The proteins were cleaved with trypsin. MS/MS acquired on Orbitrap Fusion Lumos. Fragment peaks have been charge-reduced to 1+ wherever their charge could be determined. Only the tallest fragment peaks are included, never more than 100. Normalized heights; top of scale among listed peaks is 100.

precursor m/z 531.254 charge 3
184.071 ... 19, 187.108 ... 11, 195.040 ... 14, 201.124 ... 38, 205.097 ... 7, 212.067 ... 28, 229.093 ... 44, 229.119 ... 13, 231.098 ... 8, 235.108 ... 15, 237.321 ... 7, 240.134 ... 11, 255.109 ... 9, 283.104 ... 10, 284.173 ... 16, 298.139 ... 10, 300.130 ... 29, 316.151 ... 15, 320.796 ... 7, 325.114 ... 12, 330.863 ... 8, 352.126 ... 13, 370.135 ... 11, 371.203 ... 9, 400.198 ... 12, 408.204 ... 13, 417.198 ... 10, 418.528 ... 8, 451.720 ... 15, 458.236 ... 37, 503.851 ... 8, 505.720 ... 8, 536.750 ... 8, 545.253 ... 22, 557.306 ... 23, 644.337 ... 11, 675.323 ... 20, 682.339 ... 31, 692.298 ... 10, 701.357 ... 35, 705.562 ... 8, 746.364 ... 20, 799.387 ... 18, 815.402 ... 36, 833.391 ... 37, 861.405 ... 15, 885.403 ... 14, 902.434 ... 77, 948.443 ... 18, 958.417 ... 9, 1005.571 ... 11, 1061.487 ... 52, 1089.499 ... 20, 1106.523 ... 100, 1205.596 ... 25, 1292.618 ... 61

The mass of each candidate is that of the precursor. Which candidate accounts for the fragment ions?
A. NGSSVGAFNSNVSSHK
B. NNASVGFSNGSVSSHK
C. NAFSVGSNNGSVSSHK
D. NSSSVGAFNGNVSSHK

Answer B: NNASVGFSNGSVSSHK. b and y ions matched: 4 for A, 16 for B, 8 for C and 4 for D.

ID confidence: 99%
Peaks accounted for:
187.108 → int SV
205.097 → int GF
212.067 → b2-NH3
229.093 → b2
235.108 → int FS
283.104 → b3-NH3
284.173 → y2
300.130 → b3
370.135 → b4-NH3
371.203 → y3
408.204 → y8++
451.720 → y9++
458.236 → y4
545.253 → y11-NH3++
557.306 → y5
644.337 → y6
682.339 → y14++
701.357 → y7
815.402 → y8
885.403 → y9-NH3
902.434 → y9
1089.499 → y11-NH3
1106.523 → y11
1205.596 → y12
1292.618 → y13